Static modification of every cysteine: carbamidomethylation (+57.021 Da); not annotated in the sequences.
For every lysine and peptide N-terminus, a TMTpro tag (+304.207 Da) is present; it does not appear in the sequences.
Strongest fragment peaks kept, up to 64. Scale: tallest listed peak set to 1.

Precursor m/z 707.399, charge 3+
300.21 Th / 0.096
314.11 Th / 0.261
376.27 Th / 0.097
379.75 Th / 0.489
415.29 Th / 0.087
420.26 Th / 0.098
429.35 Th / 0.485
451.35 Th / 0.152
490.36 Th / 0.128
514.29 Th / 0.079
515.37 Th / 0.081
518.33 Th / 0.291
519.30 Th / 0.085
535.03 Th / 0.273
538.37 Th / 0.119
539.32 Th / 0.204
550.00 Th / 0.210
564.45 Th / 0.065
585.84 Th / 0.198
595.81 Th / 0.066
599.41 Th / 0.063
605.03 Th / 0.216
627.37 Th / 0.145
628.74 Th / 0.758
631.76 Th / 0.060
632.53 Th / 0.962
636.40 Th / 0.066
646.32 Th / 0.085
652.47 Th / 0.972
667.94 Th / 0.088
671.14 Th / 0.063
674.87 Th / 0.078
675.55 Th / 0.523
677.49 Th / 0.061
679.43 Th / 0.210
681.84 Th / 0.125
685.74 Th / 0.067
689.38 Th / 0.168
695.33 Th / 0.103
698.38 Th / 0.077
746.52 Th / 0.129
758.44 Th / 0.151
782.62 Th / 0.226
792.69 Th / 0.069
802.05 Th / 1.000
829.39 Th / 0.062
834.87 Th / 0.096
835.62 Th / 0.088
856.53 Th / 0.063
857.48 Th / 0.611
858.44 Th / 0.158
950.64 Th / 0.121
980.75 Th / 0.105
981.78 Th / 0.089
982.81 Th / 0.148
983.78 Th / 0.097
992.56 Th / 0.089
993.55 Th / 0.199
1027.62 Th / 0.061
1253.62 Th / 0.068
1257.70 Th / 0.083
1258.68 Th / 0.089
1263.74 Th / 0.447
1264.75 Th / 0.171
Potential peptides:
1. GAGHMVPTDKPLAAF | 85%
PTMs: only the fixed ones; Chemical formula: C84[13C]14H156N20[15N]4O25S; Monoisotopic mass: 2119.1745 Da; Matched intensity: 60%; Cleavages seen: 8 of 14; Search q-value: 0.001; Cleavage: one end was not made by the enzyme; Residues the ladder does not order: G1-G3, P7-D9, P11-A13
Interpreted peaks:
- 802.05: b10++
- 652.47: b14+++
- 632.53: y9++
- 628.74: b13+++
- 857.48: b6
- 379.75: b5++
- 429.35: b6++
- 1263.74: y9
- 518.33: y5
- 314.11: b4++
- 585.84: b9++
- 1264.75: y9 M+1
- 858.44: b6 M+1
- 758.44: b5
- 627.37: b4
- 490.36: b3
- 681.84: y10++
- 950.64: y6
- 415.29: b2-H2O
- 519.30: y5 M+1
- 829.39: a6

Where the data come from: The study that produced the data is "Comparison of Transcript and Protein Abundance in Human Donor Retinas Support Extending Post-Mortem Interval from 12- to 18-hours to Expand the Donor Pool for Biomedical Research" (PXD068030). Sample organism: Homo sapiens. The sample: material: retina (macular punch inferior to fovea); mixed in multiplex: post-mortem interval 12 h and 18 h, 7 donors; fraction: high pH fraction 29% acetonitrile. Protease used: trypsin. Which instrument and fragmentation? Orbitrap Eclipse and CID. Fragment m/z values are accurate only to about 0.5.